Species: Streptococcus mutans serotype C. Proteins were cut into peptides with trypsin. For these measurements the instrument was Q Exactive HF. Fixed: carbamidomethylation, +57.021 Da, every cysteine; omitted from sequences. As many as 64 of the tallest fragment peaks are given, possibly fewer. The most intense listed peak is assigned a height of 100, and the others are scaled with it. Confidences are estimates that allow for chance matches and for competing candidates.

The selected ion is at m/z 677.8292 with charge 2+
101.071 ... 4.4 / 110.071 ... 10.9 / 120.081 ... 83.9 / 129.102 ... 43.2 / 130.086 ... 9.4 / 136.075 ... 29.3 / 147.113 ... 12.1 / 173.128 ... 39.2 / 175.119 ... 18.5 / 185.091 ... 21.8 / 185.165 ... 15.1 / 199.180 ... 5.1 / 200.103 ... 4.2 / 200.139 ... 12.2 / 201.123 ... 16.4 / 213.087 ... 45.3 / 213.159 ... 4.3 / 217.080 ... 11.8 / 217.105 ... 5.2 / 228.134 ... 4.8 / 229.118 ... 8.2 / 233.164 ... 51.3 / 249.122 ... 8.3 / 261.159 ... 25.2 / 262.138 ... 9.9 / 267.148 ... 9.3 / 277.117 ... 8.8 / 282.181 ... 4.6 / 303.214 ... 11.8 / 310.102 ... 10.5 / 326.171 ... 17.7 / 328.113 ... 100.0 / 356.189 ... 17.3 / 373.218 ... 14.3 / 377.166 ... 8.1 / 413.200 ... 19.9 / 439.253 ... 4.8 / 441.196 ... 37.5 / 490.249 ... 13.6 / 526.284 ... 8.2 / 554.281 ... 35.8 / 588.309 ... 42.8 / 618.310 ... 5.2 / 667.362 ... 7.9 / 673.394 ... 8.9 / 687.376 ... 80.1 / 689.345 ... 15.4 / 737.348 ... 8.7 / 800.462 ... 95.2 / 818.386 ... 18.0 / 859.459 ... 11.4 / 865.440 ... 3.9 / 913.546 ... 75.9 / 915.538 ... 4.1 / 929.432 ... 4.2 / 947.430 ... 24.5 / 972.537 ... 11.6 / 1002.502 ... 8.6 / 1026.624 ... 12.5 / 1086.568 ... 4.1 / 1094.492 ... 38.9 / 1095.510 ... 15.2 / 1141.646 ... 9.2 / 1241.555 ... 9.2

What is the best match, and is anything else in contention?
IFFEEAQLDDK
Conf.: high, 99%

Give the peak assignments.
147.113 -> y1, 262.138 -> y2, 377.166 -> y3, 490.249 -> y4, 618.310 -> y5, 689.345 -> y6, 818.386 -> y7, 947.430 -> y8, 1094.492 -> y9, 1241.555 -> y10, 261.159 -> b2, 737.348 -> b6, 129.102 -> y1-H2O, 130.086 -> y1-NH3, 233.164 -> a2, 101.071 -> Q immonium, 120.081 -> F immonium
Further peaks fit a co-eluting peptide: DPDLLIVSQPTR/2 at m/z 677.37, with 175.119 -> y1, 213.087 -> b2, 328.113 -> b3, 373.218 -> y3, 441.196 -> b4, 554.281 -> b5, 588.309 -> y5, 667.362 -> b6, 687.376 -> y6, 800.462 -> y7, 913.546 -> y8, 1026.624 -> y9